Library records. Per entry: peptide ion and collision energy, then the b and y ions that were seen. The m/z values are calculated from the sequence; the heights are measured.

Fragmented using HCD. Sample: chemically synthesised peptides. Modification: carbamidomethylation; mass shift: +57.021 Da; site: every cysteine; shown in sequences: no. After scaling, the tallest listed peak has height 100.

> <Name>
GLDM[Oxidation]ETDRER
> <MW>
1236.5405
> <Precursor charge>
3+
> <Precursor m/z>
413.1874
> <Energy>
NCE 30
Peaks
[171.1128,12] [b_2]
[175.1190,7] [y_1]
[230.6350,13] [y_3(2+)]
[286.1397,2] [b_3]
[288.1484,1] [y_4(2+)]
[304.1616,2] [y_2]
[338.6723,9] [y_5(2+)]
[403.1936,11] [y_6(2+)]
[433.1751,1] [b_4]
[460.2627,4] [y_3]
[467.7004,2] [b_8(2+)]
[476.7113,27] [y_7(2+)]
[534.2247,100] [y_8(2+)]
[575.2896,1] [y_4]
[590.7668,1] [y_9(2+)]
[676.3373,1] [y_5]
[805.3799,1] [y_6]

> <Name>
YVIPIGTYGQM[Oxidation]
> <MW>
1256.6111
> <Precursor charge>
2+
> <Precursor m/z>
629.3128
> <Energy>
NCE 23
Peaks
[166.0532,29] [y_1]
[263.1390,66] [b_2]
[294.1118,3] [y_2]
[351.1333,11] [y_3]
[376.2231,26] [b_3]
[473.2758,6] [b_4]
[514.1966,33] [y_4]
[586.3599,7] [b_5]
[615.2443,4] [y_5]
[643.3813,2] [b_6]
[672.2657,18] [y_6]
[744.4291,16] [b_7]
[785.3498,2] [y_7]
[882.4026,100] [y_8]
[907.4924,6] [b_8]
[964.5139,3] [b_9]
[995.4866,6] [y_9]
[1092.5724,12] [b_10]

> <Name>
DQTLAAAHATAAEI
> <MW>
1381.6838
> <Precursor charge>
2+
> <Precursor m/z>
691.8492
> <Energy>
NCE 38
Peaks
[132.1019,29] [y_1]
[244.0928,100] [b_2]
[261.1445,4] [y_2]
[345.1405,43] [b_3]
[440.2196,13] [b_9(2+)]
[458.2245,4] [b_4]
[529.2617,8] [b_5]
[600.2988,5] [b_6]
[671.3359,5] [b_7]
[712.3624,9] [y_7]
[879.4319,19] [b_9]
[925.4738,7] [y_10]
[980.4796,9] [b_10]
[1038.5579,4] [y_11]
[1051.5167,8] [b_11]
[1122.5538,7] [b_12]
[1251.5964,5] [b_13]

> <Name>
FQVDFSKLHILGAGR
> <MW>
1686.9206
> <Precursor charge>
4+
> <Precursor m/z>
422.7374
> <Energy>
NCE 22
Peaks
[237.1452,5] [y_5(2+)]
[276.1343,28] [b_2]
[360.1990,60] [y_4]
[400.2400,19] [y_11(3+)]
[438.5823,5] [y_12(3+)]
[443.5836,5] [b_11(3+)]
[471.6051,100] [y_13(3+)]
[473.2831,37] [y_5]
[514.2913,26] [y_14(3+)]
[551.7877,30] [b_9(2+)]
[599.8564,11] [y_11(2+)]
[608.3297,14] [b_10(2+)]
[657.3699,20] [y_12(2+)]

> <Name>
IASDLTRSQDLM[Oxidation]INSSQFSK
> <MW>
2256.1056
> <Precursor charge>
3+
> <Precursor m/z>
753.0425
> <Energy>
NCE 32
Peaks
[147.1128,69] [y_1]
[185.1284,88] [b_2]
[234.1448,49] [y_2]
[381.2133,26] [y_3]
[387.1874,12] [b_4]
[509.2718,15] [y_4]
[544.2725,23] [b_10(2+)]
[596.3038,25] [y_5]
[683.3359,42] [y_6]
[707.3376,10] [y_12(2+)]
[757.4203,12] [b_7]
[797.3788,100] [y_7]
[831.4118,10] [b_15(2+)]
[879.4280,18] [y_15(2+)]
[910.4629,43] [y_8]
[972.5109,10] [b_9]
[1036.9995,64] [y_18(2+)]
[1057.4983,12] [y_9]
[1072.5181,40] [y_19(2+)]
[1087.5378,49] [b_10]
[1200.6219,14] [b_11]

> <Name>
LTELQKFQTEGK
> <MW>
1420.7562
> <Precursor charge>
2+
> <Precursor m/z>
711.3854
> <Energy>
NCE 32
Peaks
[147.1128,20] [y_1]
[204.1343,98] [y_2]
[215.1390,60] [b_2]
[333.1768,23] [y_3]
[344.1816,68] [b_3]
[419.2269,5] [y_7(2+)]
[434.2245,53] [y_4]
[457.2657,19] [b_4]
[483.2562,6] [y_8(2+)]
[539.7982,32] [y_9(2+)]
[562.2831,28] [y_5]
[585.3243,12] [b_5]
[604.3195,43] [y_10(2+)]
[638.3326,1] [b_11(2+)]
[654.8433,84] [y_11(2+)]
[709.3515,98] [y_6]
[713.4192,6] [b_6]
[837.4465,100] [y_7]
[860.4876,13] [b_7]
[965.5051,66] [y_8]
[988.5462,10] [b_8]
[1078.5891,56] [y_9]
[1089.5939,4] [b_9]
[1207.6317,44] [y_10]
[1218.6365,6] [b_10]
[1275.6580,3] [b_11]
[1308.6794,9] [y_11]

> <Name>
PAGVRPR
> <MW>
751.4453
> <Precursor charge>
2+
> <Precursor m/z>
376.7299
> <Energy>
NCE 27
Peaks
[169.0972,63] [b_2]
[175.1190,46] [y_1]
[226.1186,22] [b_3]
[272.1717,39] [y_2]
[292.6850,26] [y_5(2+)]
[325.1870,6] [b_4]
[328.2036,48] [y_6(2+)]
[428.2728,17] [y_3]
[481.2881,19] [b_5]
[578.3409,9] [b_6]
[584.3627,76] [y_5]
[655.3998,100] [y_6]

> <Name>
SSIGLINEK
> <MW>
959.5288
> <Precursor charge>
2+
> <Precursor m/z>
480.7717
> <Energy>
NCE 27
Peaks
[147.1128,2] [y_1]
[175.0713,16] [b_2]
[276.1554,2] [y_2]
[288.1554,2] [b_3]
[308.6869,1] [y_5(2+)]
[345.1768,4] [b_4]
[390.1983,12] [y_3]
[393.7396,16] [y_7(2+)]
[437.2556,1] [y_8(2+)]
[458.2609,2] [b_5]
[503.2824,17] [y_4]
[571.3450,1] [b_6]
[616.3665,12] [y_5]
[673.3879,100] [y_6]
[786.4720,26] [y_7]
[873.5040,3] [y_8]

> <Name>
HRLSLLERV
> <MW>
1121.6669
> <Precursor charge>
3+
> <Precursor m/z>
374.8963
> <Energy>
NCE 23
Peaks
[118.0863,3] [y_1]
[147.5873,9] [b_2(2+)]
[204.1293,5] [b_3(2+)]
[247.6453,32] [b_4(2+)]
[258.6606,14] [y_4(2+)]
[274.1874,8] [y_2]
[294.1673,7] [b_2]
[304.1874,31] [b_5(2+)]
[315.2027,3] [y_5(2+)]
[360.7294,20] [b_6(2+)]
[403.2299,76] [y_3]
[407.2514,2] [b_3]
[425.2507,8] [b_7(2+)]
[493.3113,36] [y_8(2+)]
[494.2834,30] [b_4]
[516.3140,100] [y_4]
[607.3674,41] [b_5]
[629.3981,16] [y_5]
[716.4301,8] [y_6]
[720.4515,2] [b_6]
[829.5142,6] [y_7]

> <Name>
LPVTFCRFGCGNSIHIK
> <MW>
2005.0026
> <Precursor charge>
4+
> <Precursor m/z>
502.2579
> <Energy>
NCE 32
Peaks
[147.1128,50] [y_1]
[199.1315,6] [y_3(2+)]
[211.1441,27] [b_2]
[260.1969,27] [y_2]
[299.1896,8] [y_5(2+)]
[310.2125,4] [b_3]
[356.2110,3] [y_6(2+)]
[397.2558,42] [y_3]
[411.2602,3] [b_4]
[437.7338,3] [b_7(2+)]
[464.7371,4] [y_8(2+)]
[510.3398,14] [y_4]
[532.5905,14] [y_13(3+)]
[566.2731,20] [y_14(3+)]
[597.3719,31] [y_5]
[599.2959,4] [y_15(3+)]
[619.7941,4] [b_10(2+)]
[631.6468,25] [y_16(3+)]
[644.8326,8] [y_11(2+)]
[705.3263,3] [b_12(2+)]
[711.4148,5] [y_6]
[724.8479,66] [y_12(2+)]
[748.8423,6] [b_13(2+)]
[768.4363,17] [y_7]
[798.3821,64] [y_13(2+)]
[848.9059,100] [y_14(2+)]
[874.4604,4] [b_7]
[898.4402,23] [y_15(2+)]

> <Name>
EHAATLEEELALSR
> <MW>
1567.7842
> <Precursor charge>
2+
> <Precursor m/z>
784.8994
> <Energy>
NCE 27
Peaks
[175.1190,17] [y_1]
[267.1088,86] [b_2]
[338.1459,49] [b_3]
[409.1830,27] [b_4]
[446.2722,11] [y_4]
[510.2307,11] [b_5]
[623.3148,18] [b_6]
[688.3988,16] [y_6]
[720.3781,33] [y_13(2+)]
[752.3574,12] [b_7]
[817.4414,22] [y_7]
[946.4840,46] [y_8]
[1059.5681,56] [y_9]
[1160.6157,62] [y_10]
[1231.6528,81] [y_11]
[1302.6899,100] [y_12]

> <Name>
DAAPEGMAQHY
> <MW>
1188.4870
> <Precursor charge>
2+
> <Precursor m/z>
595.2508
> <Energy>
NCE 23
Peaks
[182.0812,6] [y_1]
[187.0713,19] [b_2]
[258.1085,13] [b_3]
[319.1401,1] [y_2]
[355.1612,1] [b_4]
[447.1987,1] [y_3]
[466.7002,100] [y_8(2+)]
[484.2038,1] [b_5]
[502.2187,19] [y_9(2+)]
[518.2358,3] [y_4]
[649.2762,1] [y_5]
[672.2657,1] [b_7]
[706.2977,7] [y_6]
[835.3403,3] [y_7]
[932.3931,42] [y_8]
[1003.4302,3] [y_9]

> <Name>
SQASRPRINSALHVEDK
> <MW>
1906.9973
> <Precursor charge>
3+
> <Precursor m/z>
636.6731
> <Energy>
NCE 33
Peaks
[147.1128,41] [y_1]
[216.0979,12] [b_2]
[262.1397,30] [y_2]
[391.1823,13] [y_3]
[641.3491,54] [y_11(2+)]
[641.3547,54] [b_12(2+)]
[689.8755,8] [y_12(2+)]
[709.8842,100] [b_13(2+)]
[759.4184,27] [b_14(2+)]
[823.9397,50] [b_15(2+)]
[881.4532,40] [b_16(2+)]